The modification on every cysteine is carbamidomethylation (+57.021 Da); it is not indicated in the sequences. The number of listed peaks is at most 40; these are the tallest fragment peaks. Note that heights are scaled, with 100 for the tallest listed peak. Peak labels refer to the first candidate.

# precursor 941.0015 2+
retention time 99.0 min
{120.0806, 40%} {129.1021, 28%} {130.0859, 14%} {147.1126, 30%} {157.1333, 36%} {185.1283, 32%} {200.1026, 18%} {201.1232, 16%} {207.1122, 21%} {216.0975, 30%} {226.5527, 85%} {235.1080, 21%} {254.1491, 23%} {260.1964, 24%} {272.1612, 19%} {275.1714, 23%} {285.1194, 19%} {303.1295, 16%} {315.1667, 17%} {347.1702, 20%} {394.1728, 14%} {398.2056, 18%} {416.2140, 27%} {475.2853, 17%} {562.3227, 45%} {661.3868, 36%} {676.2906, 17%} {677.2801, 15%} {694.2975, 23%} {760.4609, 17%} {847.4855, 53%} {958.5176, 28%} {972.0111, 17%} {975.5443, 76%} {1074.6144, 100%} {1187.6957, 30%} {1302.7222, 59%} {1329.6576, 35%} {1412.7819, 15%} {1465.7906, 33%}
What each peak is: 147.1126 [y1] | 275.1714 [y3] | 475.2853 [y5] | 562.3227 [y6] | 661.3868 [y7] | 760.4609 [y8] | 847.4855 [y9] | 975.5443 [y10] | 1074.6144 [y11] | 1187.6957 [y12] | 1302.7222 [y13] | 1465.7906 [y14] | 201.1232 [b2] | 315.1667 [b3] | 416.2140 [b4] | 694.2975 [b6] | 129.1021 [y1-H2O] | 130.0859 [y1-NH3] | 958.5176 [y10-NH3] | 398.2056 [b4-H2O] | 676.2906 [b6-H2O] | 677.2801 [b6-NH3] | 216.0975 [internal NT] | 285.1194 [internal SNT-H2O] | 303.1295 [internal SNT]
Peptide call: LSNTYDIVQSVVSSLGAK
ID confidence: 50%
Other possibilities: LSNTYDLVQSVVSSLGAK [50%]
The sequence fits with Ile and with Leu.

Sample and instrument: The sample analysed here came from Fervidobacterium pennivorans DSM 9078. Sample details: strain: DSM 9078; genome: CP003260. Proteins were digested with trypsin. Mass spectrometer used: Orbitrap Exploris 480.